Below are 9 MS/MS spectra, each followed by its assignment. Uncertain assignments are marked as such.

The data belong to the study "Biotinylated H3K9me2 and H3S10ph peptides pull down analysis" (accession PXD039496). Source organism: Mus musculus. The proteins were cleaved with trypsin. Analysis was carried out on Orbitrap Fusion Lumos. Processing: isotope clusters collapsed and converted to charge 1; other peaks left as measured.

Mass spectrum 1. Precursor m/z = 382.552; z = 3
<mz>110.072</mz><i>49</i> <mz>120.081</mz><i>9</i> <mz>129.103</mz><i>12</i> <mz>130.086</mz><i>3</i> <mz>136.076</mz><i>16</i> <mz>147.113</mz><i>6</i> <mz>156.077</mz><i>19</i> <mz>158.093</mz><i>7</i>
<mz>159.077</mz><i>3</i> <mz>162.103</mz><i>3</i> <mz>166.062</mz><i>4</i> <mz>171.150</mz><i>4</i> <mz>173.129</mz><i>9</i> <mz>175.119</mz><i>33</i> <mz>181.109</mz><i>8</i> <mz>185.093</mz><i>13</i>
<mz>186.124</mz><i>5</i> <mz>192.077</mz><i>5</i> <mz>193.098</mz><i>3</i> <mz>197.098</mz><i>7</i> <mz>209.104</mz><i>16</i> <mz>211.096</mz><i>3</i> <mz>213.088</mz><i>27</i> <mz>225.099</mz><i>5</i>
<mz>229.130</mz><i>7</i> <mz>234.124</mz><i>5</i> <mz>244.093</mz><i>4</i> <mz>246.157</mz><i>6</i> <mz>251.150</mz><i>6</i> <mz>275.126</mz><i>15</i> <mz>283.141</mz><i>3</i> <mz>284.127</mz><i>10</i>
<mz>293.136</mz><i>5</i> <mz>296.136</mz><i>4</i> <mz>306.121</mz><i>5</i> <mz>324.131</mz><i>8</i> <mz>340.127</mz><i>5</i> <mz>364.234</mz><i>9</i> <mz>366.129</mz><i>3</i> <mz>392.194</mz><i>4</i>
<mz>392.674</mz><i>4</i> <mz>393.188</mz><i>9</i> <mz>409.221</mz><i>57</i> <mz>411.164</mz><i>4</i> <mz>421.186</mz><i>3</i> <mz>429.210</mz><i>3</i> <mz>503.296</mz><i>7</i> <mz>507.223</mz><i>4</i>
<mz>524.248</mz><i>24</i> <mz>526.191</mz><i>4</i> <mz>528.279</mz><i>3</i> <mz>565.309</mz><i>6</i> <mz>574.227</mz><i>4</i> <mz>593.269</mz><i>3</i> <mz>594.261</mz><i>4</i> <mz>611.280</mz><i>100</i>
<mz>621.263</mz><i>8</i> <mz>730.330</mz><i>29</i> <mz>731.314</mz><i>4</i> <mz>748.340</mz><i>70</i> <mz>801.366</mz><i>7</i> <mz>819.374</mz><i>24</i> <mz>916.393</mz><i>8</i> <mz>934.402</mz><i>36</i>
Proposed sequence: GKDQVVILHH 65%
Fragment assignments: [(110.072, "imm. H"), (156.077, "y1"), (275.126, "y2-H2O"), (284.127, "b3-NH3"), (186.124, "b2"), (293.136, "y2"), (429.210, "b4"), (528.279, "b5"), (283.141, "b3-H2O")]

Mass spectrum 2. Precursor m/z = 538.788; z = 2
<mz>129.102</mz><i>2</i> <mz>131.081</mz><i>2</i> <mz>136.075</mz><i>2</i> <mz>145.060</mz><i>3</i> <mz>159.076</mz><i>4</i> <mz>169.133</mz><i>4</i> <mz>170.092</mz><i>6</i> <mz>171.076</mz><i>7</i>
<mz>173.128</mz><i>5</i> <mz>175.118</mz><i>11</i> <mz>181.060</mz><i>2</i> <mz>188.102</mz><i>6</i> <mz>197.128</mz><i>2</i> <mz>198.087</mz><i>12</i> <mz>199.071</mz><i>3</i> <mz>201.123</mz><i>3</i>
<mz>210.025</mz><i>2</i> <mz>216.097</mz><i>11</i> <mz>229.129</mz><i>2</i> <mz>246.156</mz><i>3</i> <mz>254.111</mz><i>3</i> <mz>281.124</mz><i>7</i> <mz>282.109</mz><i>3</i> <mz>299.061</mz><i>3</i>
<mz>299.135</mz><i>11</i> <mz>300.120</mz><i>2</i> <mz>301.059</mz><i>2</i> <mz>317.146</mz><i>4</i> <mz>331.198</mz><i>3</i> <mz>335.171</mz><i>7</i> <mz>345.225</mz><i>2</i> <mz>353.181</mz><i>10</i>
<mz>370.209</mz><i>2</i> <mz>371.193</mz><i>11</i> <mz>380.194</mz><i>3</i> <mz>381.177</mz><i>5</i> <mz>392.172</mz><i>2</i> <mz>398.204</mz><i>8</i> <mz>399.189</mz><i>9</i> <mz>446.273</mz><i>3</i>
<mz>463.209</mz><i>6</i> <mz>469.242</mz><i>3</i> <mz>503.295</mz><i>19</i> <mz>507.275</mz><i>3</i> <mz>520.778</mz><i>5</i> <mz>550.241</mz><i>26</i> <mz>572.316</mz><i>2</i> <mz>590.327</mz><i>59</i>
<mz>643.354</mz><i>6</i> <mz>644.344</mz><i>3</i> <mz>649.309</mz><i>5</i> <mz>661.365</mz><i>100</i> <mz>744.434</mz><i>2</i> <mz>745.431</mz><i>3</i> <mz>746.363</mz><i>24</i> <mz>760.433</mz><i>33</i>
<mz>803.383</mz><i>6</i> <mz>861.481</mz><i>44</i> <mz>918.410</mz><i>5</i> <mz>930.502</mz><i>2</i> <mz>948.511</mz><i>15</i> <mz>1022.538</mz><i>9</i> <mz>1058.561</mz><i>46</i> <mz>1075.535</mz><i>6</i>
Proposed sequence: QSTVASGTVAR 99%
Matched intensity: 62%
Fragment assignments: [(661.365, "y7"), (590.327, "y6"), (861.481, "y9"), (760.433, "y8"), (503.295, "y5"), (948.511, "y10"), (198.087, "b2-H2O"), (175.118, "y1"), (299.135, "b3-H2O"), (216.097, "b2"), (399.189, "b4-NH3"), (398.204, "b4-H2O"), (188.102, "a2"), (643.354, "y7-H2O"), (173.128, "internal TV-CO"), (317.146, "b3"), (159.076, "internal AS"), (446.273, "y4"), (145.060, "internal SG"), (469.242, "b5-H2O"), (246.156, "y2"), (644.344, "y7-NH3"), (199.071, "b2-NH3"), (201.123, "internal TV"), (300.120, "b3-NH3"), (930.502, "y10-H2O"), (345.225, "y3"), (572.316, "y6-H2O"), (229.129, "y2-NH3"), (131.081, "internal AS-CO")]

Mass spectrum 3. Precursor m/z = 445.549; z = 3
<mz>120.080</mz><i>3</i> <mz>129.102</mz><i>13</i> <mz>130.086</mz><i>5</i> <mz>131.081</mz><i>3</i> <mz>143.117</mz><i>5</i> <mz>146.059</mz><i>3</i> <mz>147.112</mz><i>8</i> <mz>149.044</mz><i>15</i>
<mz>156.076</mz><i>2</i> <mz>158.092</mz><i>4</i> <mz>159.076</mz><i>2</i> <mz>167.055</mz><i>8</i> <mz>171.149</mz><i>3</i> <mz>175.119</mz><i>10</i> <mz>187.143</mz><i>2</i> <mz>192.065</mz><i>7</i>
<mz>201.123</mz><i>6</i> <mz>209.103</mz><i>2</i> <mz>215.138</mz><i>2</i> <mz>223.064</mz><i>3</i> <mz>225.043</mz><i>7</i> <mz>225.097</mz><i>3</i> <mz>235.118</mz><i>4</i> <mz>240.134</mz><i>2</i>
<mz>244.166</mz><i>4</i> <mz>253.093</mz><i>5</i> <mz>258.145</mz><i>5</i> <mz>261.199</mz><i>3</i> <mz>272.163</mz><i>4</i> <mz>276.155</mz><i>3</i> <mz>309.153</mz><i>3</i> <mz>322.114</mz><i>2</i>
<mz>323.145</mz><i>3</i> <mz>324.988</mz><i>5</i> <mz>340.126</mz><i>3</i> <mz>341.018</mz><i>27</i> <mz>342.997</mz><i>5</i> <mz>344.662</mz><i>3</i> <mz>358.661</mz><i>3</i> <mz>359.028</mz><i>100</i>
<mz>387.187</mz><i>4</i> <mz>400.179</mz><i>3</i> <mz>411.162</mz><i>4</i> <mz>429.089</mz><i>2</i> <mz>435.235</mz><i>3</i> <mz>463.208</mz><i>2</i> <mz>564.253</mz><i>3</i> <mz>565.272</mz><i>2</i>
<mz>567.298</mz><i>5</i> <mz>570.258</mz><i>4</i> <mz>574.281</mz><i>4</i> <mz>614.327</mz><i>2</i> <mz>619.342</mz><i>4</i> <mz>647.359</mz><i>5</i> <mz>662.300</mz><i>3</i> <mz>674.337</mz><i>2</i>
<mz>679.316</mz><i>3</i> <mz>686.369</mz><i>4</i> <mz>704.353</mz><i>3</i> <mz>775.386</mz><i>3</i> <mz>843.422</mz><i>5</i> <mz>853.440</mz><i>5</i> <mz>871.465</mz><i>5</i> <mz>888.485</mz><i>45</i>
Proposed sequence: ASDHAPHTLEEK 90%
Matched intensity: 14%
Fragment assignments: [(129.102, "y1-H2O"), (147.112, "y1"), (130.086, "y1-NH3"), (853.440, "y7"), (258.145, "y2-H2O"), (387.187, "y3-H2O"), (411.162, "b4"), (276.155, "y2"), (358.661, "b7^2+"), (400.179, "b8-H2O^2+"), (131.081, "a2"), (159.076, "b2")]

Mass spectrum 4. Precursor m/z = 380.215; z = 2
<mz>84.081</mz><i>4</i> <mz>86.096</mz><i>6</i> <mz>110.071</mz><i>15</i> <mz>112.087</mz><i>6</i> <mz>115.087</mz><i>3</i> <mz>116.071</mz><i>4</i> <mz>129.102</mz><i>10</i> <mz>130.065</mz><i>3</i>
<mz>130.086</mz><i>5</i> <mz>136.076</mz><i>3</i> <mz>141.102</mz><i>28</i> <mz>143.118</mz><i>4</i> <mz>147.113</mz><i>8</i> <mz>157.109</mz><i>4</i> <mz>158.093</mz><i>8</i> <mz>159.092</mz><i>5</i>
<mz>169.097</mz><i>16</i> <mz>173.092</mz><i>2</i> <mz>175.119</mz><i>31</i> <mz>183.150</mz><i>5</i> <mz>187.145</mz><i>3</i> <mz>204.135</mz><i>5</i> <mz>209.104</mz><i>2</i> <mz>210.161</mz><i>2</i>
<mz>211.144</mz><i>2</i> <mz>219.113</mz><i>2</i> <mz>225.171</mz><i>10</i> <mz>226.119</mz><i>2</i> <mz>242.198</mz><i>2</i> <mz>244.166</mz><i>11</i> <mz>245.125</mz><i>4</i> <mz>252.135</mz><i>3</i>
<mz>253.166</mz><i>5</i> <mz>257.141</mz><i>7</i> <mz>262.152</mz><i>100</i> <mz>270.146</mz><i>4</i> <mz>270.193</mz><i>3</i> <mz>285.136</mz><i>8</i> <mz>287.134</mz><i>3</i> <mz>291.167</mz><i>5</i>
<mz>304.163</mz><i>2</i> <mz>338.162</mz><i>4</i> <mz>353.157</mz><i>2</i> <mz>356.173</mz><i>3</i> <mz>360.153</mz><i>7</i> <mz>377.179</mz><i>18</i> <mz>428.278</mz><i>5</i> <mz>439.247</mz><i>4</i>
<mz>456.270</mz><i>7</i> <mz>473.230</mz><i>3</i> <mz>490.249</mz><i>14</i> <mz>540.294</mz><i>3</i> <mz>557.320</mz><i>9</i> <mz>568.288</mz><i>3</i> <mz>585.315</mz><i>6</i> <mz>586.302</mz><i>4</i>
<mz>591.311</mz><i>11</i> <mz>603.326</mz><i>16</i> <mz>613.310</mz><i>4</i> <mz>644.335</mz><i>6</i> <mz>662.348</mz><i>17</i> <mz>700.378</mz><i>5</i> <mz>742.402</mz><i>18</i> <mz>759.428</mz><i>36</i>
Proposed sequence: HFALSGK 65%
Fragment assignments: [(110.071, "imm. H"), (129.102, "y1-H2O"), (147.113, "y1"), (285.136, "b2"), (257.141, "a2"), (585.315, "a6"), (86.096, "imm. L/I"), (130.086, "y1-NH3"), (291.167, "y3"), (204.135, "y2"), (338.162, "b3-H2O"), (84.081, "imm. K-NH3"), (613.310, "b6"), (356.173, "b3")]

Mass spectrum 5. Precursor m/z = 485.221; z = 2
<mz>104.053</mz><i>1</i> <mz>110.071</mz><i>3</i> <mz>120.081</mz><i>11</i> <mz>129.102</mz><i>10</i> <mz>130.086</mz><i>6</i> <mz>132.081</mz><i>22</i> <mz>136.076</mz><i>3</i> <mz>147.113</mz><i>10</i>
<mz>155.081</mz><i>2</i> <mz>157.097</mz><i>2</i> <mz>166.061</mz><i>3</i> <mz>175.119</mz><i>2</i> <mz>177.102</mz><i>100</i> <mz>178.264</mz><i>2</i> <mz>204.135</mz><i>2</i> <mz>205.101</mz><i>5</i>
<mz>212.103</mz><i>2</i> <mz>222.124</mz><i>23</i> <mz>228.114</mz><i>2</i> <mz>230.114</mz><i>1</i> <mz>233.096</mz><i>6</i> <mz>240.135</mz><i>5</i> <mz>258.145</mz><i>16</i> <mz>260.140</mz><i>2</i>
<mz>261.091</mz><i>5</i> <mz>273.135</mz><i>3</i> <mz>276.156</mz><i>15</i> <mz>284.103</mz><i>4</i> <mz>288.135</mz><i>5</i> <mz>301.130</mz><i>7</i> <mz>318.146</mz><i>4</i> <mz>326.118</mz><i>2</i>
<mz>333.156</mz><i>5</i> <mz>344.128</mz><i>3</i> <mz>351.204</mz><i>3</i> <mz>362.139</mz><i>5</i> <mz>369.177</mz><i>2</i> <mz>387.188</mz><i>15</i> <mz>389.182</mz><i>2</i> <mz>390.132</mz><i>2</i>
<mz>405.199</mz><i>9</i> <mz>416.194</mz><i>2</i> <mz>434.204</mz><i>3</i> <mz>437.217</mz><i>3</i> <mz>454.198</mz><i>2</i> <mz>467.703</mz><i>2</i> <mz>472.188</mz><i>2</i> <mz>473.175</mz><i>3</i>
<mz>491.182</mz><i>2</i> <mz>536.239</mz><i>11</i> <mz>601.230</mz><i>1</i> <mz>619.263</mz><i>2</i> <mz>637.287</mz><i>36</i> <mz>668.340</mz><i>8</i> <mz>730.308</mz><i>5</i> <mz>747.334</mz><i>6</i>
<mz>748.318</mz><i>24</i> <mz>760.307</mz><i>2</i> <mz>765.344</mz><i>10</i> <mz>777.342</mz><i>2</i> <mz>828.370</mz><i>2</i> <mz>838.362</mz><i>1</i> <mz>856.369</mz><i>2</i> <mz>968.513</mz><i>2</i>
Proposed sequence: [Carbamidomethyl]-FQTMEEK 90%
Matched intensity: 69%
Fragment assignments: [(177.102, "a1"), (637.287, "y5"), (748.318, "y6-NH3"), (258.145, "y2-H2O"), (276.156, "y2"), (387.188, "y3-H2O"), (536.239, "y4"), (120.081, "imm. F"), (147.113, "y1"), (765.344, "y6"), (129.102, "y1-H2O"), (405.199, "y3"), (130.086, "y1-NH3"), (233.096, "internal TM"), (747.334, "y6-H2O"), (333.156, "b2"), (261.091, "internal ME"), (205.101, "internal TM-CO"), (362.139, "internal TME"), (344.128, "internal TME-H2O"), (434.204, "b3"), (491.182, "internal TMEE"), (390.132, "internal MEE"), (212.103, "internal QT-H2O"), (416.194, "b3-H2O"), (104.053, "imm. M"), (230.114, "internal QT")]

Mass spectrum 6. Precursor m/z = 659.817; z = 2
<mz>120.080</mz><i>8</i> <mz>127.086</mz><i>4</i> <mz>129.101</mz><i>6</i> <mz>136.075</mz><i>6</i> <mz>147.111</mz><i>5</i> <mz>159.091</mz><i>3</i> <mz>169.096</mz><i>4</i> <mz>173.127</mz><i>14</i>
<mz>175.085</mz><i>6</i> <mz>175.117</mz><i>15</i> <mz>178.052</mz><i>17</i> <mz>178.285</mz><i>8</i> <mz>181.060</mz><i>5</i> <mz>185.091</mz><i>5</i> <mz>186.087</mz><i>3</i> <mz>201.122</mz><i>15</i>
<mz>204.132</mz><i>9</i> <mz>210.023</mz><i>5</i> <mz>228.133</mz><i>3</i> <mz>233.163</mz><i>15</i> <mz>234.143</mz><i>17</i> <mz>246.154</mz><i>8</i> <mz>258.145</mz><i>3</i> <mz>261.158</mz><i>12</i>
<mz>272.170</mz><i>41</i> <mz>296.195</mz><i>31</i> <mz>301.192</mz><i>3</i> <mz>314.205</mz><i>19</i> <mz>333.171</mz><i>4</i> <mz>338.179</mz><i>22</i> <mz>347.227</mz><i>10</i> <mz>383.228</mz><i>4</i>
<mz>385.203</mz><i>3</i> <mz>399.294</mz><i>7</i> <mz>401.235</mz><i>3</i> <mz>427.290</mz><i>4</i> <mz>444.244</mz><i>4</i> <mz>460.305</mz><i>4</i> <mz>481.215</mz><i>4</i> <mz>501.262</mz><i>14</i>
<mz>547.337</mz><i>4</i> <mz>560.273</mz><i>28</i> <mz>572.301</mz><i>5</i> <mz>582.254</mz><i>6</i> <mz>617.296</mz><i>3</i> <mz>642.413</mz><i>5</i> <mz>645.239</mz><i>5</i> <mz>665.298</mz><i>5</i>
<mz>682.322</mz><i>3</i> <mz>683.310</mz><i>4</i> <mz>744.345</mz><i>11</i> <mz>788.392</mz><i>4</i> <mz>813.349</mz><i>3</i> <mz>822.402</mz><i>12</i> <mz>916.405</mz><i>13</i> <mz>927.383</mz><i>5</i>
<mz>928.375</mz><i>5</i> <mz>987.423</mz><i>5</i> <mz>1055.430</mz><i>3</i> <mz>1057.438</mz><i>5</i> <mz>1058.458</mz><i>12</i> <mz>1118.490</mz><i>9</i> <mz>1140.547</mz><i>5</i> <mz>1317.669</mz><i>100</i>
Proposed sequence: LFADQGDAPAE[Carbamidomethyl]K 40%
Fragment assignments: [(233.163, "a2"), (501.262, "y4"), (261.158, "b2"), (1058.458, "y10"), (744.345, "y7"), (120.080, "imm. F"), (129.101, "y1-H2O"), (147.111, "y1"), (987.423, "y9"), (572.301, "y5"), (333.171, "y2")]

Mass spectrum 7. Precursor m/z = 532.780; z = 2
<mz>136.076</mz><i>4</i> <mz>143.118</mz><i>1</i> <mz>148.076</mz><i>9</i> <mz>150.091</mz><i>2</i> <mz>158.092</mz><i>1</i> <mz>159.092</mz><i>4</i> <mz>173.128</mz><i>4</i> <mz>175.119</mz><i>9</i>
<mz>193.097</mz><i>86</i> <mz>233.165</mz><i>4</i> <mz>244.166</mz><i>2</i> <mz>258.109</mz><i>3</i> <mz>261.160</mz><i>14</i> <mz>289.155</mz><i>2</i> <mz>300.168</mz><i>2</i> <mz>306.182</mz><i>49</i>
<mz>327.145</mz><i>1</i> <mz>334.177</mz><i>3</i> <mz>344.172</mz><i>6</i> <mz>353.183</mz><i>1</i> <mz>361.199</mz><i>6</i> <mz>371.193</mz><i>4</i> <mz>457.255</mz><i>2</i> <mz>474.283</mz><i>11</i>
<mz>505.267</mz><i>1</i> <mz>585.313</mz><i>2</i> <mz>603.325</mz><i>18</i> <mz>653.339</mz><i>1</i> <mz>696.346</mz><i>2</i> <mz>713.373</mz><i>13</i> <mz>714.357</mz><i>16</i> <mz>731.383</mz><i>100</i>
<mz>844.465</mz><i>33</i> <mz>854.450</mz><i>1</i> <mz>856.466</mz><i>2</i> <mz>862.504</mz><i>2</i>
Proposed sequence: [Carbamidomethyl]-YIQELWR 85%
Matched intensity: 89%
Fragment assignments: [(731.383, "y5"), (193.097, "a1"), (306.182, "a2"), (844.465, "y6"), (603.325, "y4"), (714.357, "y5-NH3"), (713.373, "y5-H2O"), (474.283, "y3"), (175.119, "y1"), (344.172, "y2-NH3"), (361.199, "y2"), (371.193, "internal IQE"), (136.076, "imm. Y"), (159.092, "imm. W"), (334.177, "b2"), (258.109, "internal QE"), (457.255, "y3-NH3"), (585.313, "y4-H2O"), (300.168, "internal LW"), (158.092, "y1-NH3"), (353.183, "internal IQE-H2O")]

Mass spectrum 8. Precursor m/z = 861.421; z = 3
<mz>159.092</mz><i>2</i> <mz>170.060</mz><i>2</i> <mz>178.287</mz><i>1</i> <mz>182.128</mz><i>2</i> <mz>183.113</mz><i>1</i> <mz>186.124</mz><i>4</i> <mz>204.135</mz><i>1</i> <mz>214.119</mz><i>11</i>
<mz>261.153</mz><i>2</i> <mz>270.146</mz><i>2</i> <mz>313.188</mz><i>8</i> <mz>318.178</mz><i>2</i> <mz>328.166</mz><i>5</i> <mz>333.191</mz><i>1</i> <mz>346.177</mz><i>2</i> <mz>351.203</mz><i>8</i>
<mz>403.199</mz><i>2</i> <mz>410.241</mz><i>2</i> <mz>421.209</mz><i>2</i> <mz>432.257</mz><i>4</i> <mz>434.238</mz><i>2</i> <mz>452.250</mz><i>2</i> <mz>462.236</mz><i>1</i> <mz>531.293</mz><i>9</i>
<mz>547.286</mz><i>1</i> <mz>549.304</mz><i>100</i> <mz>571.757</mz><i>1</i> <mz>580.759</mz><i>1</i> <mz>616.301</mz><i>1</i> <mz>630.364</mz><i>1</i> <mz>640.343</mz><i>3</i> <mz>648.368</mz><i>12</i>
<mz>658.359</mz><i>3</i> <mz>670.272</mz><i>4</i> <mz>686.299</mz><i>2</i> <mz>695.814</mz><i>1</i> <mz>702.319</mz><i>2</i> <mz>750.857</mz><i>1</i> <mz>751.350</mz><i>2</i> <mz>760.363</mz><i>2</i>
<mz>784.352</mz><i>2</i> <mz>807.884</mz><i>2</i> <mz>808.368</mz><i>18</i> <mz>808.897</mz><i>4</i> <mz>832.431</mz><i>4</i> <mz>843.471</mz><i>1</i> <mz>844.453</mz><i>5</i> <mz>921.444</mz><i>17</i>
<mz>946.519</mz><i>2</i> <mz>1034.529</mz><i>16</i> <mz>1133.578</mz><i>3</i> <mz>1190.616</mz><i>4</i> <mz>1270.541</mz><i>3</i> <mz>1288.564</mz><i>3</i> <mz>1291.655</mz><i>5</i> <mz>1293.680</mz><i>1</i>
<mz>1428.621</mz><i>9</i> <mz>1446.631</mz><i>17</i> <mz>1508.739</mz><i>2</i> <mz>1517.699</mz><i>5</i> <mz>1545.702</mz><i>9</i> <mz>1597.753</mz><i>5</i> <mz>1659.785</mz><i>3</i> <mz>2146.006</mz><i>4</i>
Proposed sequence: TSVFHEFSHSETGVLLC[Carbamidomethyl]TDVASR isolated at M+3 90%
Matched intensity: 32%
Fragment assignments: [(808.368, "y7"), (1446.631, "b13"), (921.444, "y8"), (1034.529, "y9"), (1428.621, "b13-H2O"), (1545.702, "b14"), (1517.699, "a14"), (1291.655, "y12"), (1190.616, "y11"), (432.257, "y4"), (1288.564, "b11"), (1270.541, "b11-H2O"), (686.299, "b12-H2O^2+"), (270.146, "b3-H2O"), (333.191, "y3"), (547.286, "y5")]

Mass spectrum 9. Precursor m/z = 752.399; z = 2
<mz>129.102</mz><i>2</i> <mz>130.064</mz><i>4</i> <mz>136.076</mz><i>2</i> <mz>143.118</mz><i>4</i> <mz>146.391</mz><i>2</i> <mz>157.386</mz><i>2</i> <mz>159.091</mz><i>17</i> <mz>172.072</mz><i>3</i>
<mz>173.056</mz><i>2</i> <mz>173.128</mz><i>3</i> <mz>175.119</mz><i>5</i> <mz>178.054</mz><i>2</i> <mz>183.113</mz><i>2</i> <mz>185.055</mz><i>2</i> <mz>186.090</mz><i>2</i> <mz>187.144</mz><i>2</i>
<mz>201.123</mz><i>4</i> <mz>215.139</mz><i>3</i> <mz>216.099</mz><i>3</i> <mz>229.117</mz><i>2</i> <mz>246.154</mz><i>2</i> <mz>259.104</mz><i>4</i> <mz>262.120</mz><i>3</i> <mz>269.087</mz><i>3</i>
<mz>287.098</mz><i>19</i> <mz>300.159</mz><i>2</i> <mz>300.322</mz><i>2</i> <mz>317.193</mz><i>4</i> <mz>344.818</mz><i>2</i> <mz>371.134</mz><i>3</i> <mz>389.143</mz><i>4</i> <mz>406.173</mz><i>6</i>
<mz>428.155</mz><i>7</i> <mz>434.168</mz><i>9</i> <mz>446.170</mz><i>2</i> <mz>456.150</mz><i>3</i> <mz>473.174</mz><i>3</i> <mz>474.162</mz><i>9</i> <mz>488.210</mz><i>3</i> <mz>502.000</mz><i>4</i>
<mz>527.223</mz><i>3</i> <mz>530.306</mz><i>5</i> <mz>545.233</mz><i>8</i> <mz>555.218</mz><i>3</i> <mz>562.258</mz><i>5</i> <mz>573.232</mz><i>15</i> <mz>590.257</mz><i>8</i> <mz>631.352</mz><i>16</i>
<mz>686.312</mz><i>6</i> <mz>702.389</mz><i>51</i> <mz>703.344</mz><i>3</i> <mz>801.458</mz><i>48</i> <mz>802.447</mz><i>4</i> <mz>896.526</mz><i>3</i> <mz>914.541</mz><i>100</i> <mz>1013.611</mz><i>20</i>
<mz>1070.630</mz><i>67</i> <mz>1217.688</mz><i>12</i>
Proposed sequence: NGN[Deamidated]FGVLVATNVAAR 70%; else N[Deamidated]GNFGVLVATNVAAR 30%
The doubt is over which residue is modified.
Fragment assignments (top candidate): [(914.541, "y9"), (1070.630, "y11"), (702.389, "y7"), (801.458, "y8"), (1013.611, "y10"), (287.098, "b3"), (631.352, "y6"), (573.232, "b6-NH3"), (1217.688, "y12"), (434.168, "b4"), (474.162, "b5-NH3"), (590.257, "b6"), (686.312, "b7-NH3"), (406.173, "a4"), (562.258, "a6"), (530.306, "y5"), (175.119, "y1"), (259.104, "a3"), (317.193, "y3"), (172.072, "b2"), (473.174, "b5-H2O"), (896.526, "y9-H2O"), (703.344, "b7"), (216.099, "internal TN"), (269.087, "b3-H2O"), (173.056, "internal GN[Deamidated]"), (246.154, "y2")]